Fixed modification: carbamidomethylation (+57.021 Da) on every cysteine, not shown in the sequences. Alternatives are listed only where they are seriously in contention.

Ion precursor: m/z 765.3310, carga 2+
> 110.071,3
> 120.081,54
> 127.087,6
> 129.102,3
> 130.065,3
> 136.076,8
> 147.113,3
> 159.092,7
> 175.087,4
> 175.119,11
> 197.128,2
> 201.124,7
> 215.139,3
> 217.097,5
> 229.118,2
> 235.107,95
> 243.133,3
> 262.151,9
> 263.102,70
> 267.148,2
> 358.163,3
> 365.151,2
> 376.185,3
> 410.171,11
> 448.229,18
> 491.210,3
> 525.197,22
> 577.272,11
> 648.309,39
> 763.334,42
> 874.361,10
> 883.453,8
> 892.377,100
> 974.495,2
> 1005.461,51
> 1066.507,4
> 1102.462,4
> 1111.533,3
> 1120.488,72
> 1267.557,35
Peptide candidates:
1. DFFDIEDAEWSR | firm, 99%
Chemical formula: C69H92N16O24 | Precursor error: +0.3 ppm | Matched intensity: 91% | Bonds covered: 10 of 11 | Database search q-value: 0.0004 | Neutral mass: 1528.647 Da | Order not shown by the fragments: D1-F2
Annotated peaks:
y1	175.12
y2	262.15
y3	448.23
y4	577.27
y5	648.31
y6	763.33
y7	892.38
y8	1005.46
y9	1120.49
y10	1267.56
b2	263.10
b3	410.17
b4	525.20
y7-H2O	874.36
a2	235.11
DI-CO internal	201.12
IE-CO internal	215.14
DI internal	229.12
IE internal	243.13
DIE internal	358.16
FDI internal	376.19
immonium F	120.08
immonium W	159.09

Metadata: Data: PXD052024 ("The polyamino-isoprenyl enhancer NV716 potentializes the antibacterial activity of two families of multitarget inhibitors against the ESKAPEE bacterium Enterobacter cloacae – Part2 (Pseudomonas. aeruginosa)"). The material is from Pseudomonas aeruginosa BWHPSA046. The sample: strain: PAO1; material: total cell lysate; extract: streptavidin enrichment of desthiobiotin-clicked proteins. Peptides were generated by digestion with trypsin. Spectrometer: Q Exactive Plus. Peaks come from MaxQuant's processed lists, in which most multiply charged fragments are given as 1+.